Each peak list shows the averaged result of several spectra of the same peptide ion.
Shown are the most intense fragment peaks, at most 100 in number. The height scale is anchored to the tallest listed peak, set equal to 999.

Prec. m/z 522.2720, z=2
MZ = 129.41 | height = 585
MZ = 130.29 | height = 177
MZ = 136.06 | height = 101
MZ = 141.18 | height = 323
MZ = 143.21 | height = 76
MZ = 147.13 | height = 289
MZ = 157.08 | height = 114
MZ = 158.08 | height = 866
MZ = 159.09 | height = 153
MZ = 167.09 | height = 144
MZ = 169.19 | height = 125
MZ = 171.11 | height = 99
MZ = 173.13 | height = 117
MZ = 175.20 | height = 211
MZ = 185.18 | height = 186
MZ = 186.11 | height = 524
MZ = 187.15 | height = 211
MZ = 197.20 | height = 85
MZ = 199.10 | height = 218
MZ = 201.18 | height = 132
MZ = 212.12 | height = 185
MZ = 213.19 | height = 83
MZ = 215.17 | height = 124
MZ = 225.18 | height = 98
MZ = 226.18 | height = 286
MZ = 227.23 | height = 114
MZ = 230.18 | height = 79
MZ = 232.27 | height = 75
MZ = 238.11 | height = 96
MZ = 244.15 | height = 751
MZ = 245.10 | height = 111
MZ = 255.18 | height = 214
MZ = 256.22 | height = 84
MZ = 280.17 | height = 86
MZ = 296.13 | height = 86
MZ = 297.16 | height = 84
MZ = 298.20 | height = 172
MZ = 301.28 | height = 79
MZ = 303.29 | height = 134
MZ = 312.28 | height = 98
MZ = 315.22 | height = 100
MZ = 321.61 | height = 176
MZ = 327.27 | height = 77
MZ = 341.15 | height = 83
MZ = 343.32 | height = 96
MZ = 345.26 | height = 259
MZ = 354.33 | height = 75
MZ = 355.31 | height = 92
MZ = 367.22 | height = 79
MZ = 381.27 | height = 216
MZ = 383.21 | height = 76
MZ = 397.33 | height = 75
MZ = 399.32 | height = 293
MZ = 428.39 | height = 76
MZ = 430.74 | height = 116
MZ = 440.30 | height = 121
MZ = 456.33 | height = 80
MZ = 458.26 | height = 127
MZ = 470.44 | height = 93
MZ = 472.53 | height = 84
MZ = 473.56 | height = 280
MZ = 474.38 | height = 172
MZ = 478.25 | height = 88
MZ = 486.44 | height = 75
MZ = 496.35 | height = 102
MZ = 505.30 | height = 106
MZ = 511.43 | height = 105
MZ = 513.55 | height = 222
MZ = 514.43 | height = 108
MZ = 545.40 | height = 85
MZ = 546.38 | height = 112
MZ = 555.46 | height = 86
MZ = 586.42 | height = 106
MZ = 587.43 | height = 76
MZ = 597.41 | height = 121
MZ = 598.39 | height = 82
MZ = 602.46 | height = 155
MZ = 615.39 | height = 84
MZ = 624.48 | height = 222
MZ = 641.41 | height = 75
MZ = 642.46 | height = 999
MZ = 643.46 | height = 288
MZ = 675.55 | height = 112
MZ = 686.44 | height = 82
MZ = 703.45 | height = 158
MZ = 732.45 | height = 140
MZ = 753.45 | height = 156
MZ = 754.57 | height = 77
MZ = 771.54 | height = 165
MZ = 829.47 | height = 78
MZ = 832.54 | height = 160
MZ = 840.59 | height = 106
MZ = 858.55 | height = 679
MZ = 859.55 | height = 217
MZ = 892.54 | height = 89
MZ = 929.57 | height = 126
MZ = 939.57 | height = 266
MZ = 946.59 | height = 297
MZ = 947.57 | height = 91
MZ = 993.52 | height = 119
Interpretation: NASEPSLTPK
Est. probability: 0.99
Mods: none; Chemical formula: C44H74N12O17; Calculated monoisotopic mass: 1042.5295 Da; Matched intensity: 39%; Backbone bonds with an ion: 9 of 9
Marked peaks: 147.13 (y1), 244.15 (y2), 345.26 (y3), 458.26 (y4), 545.40 (y5), 642.46 (y6), 771.54 (y7), 858.55 (y8), 929.57 (y9), 186.11 (b2), 226.18 (y2-18), 327.27 (y3-18), 440.30 (y4-18), 753.45 (y7-18), 169.19 (b2-17), 255.18 (b3-18), 158.08 (a2), 513.55 (parent-18^2), 643.46 (y6 iso1), 754.57 (y7-18 iso1), 859.55 (y8 iso1)

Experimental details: The biological material was derived from Zea mays. Fragmentation | HCD. Fragment m/z values are accurate only to about 0.5.